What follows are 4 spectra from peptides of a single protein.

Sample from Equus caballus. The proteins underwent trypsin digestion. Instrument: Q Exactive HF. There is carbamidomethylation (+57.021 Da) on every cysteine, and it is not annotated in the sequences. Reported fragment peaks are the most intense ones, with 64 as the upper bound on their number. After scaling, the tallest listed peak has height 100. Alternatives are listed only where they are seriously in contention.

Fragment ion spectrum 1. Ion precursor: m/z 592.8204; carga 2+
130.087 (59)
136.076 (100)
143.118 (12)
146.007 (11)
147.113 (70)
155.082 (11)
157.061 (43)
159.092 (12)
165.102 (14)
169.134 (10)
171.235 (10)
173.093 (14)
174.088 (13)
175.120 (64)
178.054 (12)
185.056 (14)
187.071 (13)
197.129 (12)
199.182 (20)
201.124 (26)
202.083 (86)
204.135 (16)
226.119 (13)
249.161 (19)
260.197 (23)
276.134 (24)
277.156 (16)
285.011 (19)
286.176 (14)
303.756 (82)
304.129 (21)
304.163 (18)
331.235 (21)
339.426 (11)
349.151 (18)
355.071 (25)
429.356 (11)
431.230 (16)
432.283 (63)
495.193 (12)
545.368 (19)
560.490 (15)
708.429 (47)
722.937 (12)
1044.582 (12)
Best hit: SNFQYITALK - near certain
Peak identities: y1 at 147.113 | y2 at 260.197 | y3 at 331.235 | y4 at 432.283 | y5 at 545.368 | y6 at 708.429 | b2 at 202.083 | b3 at 349.151 | y1-NH3 at 130.087 | b2-NH3 at 185.056 | a2 at 174.088 | int TA-H2O at 155.082 | int TA at 173.093 | int YI-CO at 249.161 | int FQ at 276.134 | int YI at 277.156 | int ITA at 286.176 | immonium Y at 136.076

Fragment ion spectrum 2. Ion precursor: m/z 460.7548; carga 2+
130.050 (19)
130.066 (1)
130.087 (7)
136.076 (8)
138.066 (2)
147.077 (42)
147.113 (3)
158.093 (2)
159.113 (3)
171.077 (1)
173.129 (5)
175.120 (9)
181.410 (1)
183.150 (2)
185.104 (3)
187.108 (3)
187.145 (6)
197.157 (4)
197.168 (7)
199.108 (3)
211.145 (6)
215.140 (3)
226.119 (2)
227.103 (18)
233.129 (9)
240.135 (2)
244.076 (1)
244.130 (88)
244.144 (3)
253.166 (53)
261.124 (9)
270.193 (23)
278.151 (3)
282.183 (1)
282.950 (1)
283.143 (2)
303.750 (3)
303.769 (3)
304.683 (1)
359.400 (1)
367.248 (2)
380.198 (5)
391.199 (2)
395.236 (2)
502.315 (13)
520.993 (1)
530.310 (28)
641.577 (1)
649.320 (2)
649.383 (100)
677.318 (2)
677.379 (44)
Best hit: IRPYFPQ - very likely
Peak identities: y1 at 147.077 | y2 at 244.130 | y3 at 391.199 | b2 at 270.193 | b3 at 367.248 | b4 at 530.310 | b5 at 677.379 | y1-NH3 at 130.050 | y2-H2O at 226.119 | y2-NH3 at 227.103 | b2-NH3 at 253.166 | a4 at 502.315 | a5 at 649.383 | int PY-CO at 233.129 | int PY at 261.124 | immonium Y at 136.076

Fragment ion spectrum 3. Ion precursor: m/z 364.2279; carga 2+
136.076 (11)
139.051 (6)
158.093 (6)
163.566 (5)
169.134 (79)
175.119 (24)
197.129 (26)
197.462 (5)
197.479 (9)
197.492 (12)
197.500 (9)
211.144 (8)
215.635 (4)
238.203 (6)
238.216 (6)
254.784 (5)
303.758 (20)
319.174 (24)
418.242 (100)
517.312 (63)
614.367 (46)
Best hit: IPVVSGR - near certain
Peak identities: y1 at 175.119 | y3 at 319.174 | y4 at 418.242 | y5 at 517.312 | y6 at 614.367 | b2 at 211.144 | y1-NH3 at 158.093 | int PV-CO at 169.134 | int PV at 197.129

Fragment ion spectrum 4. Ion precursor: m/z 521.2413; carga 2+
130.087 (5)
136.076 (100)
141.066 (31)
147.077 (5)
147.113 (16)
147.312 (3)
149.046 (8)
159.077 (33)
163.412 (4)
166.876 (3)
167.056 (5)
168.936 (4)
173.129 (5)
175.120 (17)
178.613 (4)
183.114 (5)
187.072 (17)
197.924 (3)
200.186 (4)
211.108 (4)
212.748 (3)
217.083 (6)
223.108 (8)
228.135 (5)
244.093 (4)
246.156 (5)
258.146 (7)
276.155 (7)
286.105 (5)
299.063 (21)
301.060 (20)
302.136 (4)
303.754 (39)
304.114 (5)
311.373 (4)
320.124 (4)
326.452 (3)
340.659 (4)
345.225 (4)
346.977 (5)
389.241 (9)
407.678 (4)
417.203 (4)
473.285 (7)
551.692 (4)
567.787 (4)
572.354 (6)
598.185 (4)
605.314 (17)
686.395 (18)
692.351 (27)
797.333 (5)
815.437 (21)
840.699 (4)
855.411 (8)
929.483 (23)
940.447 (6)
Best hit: GEYSSELEK - near certain
Peak identities: y1 at 147.113 | y2 at 276.155 | y3 at 389.241 | y5 at 605.314 | y6 at 692.351 | y7 at 855.411 | b2 at 187.072 | y1-NH3 at 130.087 | y2-H2O at 258.146 | a2 at 159.077 | int SE at 217.083 | int SSE-H2O at 286.105 | int SSE at 304.114 | immonium Y at 136.076

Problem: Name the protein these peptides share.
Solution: Fibrinogen beta chain (FGB, F6PH38).

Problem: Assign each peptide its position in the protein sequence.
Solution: SNFQYITALK (147-156), GEYSSELEK (174-182), IPVVSGR (237-243), IRPYFPQ (488-494).

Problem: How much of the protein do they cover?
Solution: Covered residues: 33/495 (7%).